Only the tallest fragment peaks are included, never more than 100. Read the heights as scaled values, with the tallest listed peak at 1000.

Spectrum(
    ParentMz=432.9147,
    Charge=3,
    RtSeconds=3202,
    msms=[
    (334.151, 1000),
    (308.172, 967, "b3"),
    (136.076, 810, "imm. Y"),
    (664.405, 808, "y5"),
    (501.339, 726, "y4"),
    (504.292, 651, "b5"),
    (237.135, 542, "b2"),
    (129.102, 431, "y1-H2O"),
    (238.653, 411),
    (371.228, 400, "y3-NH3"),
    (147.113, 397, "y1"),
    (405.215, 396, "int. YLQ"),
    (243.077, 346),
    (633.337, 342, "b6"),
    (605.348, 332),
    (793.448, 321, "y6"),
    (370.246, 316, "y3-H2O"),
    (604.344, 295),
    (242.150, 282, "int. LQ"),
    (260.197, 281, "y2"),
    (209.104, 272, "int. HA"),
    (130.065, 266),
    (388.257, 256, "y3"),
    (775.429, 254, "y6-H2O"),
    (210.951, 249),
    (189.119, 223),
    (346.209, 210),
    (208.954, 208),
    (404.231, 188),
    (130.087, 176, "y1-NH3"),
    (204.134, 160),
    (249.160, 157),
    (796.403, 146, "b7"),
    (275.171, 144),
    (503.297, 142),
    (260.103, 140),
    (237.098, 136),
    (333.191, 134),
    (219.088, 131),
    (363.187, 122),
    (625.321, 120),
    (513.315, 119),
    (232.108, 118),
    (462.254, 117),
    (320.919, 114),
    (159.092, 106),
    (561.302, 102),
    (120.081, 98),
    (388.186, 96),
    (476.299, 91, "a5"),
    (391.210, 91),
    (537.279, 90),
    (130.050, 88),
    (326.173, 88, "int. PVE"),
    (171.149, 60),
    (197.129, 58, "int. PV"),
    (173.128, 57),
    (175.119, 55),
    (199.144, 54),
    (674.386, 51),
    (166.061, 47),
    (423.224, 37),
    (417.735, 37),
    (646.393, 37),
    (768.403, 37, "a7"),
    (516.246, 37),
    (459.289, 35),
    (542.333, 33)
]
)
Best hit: VHAPVEYLQIK
Estimated probability: 99%
Calculated mass: 1295.7238 Da
Precursor error: -1.2 ppm
Explained intensity: 57%
Bond coverage: 8 of 10
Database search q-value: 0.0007
Measured neutral mass: 1295.722 Da
Order not shown by the fragments: V1-H2, P4-V5
Further peaks fit a co-eluting peptide: KFLDGIYVSEK [z=3] - 363.187 [y3], 462.254 [y4], 561.302 [b5], 625.321 [y5], 674.386 [b6]

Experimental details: Sample from Mus musculus. Protein digestion was performed with trypsin. Acquisition: HCD on Q Exactive.